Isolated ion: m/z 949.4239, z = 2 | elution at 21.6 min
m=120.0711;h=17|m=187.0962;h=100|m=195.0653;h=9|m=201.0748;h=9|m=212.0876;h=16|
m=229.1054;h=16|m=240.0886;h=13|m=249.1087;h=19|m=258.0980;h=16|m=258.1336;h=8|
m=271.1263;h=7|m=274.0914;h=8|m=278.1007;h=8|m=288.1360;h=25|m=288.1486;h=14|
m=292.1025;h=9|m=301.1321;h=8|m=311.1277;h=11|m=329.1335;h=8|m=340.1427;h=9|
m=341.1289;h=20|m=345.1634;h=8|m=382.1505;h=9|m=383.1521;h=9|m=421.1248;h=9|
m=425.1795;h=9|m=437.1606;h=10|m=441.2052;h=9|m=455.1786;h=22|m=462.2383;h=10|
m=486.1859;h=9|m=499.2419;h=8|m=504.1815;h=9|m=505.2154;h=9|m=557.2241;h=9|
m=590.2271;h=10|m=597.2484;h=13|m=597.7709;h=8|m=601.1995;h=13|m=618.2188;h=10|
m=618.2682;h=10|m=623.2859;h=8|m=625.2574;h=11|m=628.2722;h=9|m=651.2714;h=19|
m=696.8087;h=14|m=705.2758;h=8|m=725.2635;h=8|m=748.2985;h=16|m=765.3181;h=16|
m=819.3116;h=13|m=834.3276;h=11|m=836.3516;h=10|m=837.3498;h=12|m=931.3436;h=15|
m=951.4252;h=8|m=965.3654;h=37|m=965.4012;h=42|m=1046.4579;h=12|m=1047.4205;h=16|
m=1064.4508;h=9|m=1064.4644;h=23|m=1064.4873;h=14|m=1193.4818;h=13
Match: NPENYFAEVEQAAFTPA, probability 0.99
Precursor mass error: -10.4 ppm
Explained intensity: 29%
Bonds covered: 8 of 16
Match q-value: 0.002
Organism: Helicobacter pylori
Observed mass: 1896.833 Da
Order not shown by the fragments: N1-N4, Q11-F14, T15-A17
Peak labels:
y3+ 288.1486
NYF internal 425.1795
b4-H2O+ 437.1606
b4+ 455.1786
b5-NH3+ 601.1995
b5+ 618.2682
PENYF internal 651.2714
b6-NH3+ 748.2985
b6+ 765.3181
b7-NH3+ 819.3116
b7+ 836.3516
b8+ 965.4012
b9-H2O+ 1046.4579
b9-NH3+ 1047.4205
b9+ 1064.4644
b10+ 1193.4818

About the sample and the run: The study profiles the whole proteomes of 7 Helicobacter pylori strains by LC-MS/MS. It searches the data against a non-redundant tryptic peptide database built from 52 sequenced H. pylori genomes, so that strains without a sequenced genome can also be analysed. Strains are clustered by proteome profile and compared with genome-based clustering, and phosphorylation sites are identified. Conditions of this sample: organism: Helicobacter pylori. enzyme=trypsin.